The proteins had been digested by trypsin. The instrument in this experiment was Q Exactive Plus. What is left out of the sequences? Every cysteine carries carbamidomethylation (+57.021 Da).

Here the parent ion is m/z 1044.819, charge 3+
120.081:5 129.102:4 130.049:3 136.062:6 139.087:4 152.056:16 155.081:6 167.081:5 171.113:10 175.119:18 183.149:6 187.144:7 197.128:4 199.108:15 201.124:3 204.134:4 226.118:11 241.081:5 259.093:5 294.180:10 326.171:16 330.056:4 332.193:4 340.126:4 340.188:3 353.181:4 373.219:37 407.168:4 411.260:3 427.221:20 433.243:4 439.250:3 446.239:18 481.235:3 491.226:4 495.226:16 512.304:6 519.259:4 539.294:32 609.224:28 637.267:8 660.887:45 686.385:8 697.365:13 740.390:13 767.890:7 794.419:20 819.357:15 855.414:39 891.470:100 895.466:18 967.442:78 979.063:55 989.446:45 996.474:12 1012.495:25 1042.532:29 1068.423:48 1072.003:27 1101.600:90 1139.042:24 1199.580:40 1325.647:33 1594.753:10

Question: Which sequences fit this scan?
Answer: {"TPLDLFAHFGPEPGDHSDPLPPSAPS(ph)PTR": "99%"}

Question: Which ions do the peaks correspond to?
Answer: 120.081 -> F immonium; 155.081 -> GP internal; 171.113 -> a2; 175.119 -> y1; 199.108 -> b2; 294.180 -> b3-H2O; 326.171 -> PLD internal; 340.126 -> DHS internal; 353.181 -> PPSA internal; 373.219 -> y3; 407.168 -> PGDH internal; 427.221 -> b4; 446.239 -> y9-H3PO4++; 495.226 -> y9++; 539.294 -> y5-H3PO4; 609.224 -> PGDHSD internal; 637.267 -> y5; 697.365 -> y7-H3PO4; 740.390 -> b7-H2O; 794.419 -> y8-H3PO4; 855.414 -> y17-H3PO4++; 891.470 -> y9-H3PO4; 895.466 -> b8; 967.442 -> b18++; 989.446 -> y9; 1042.532 -> b9; 1101.600 -> y11-H3PO4; 1139.042 -> y22-H3PO4++; 1199.580 -> y11; 1325.647 -> b12; 1594.753 -> b15

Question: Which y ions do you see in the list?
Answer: y1, y3, y5, y9 and y11.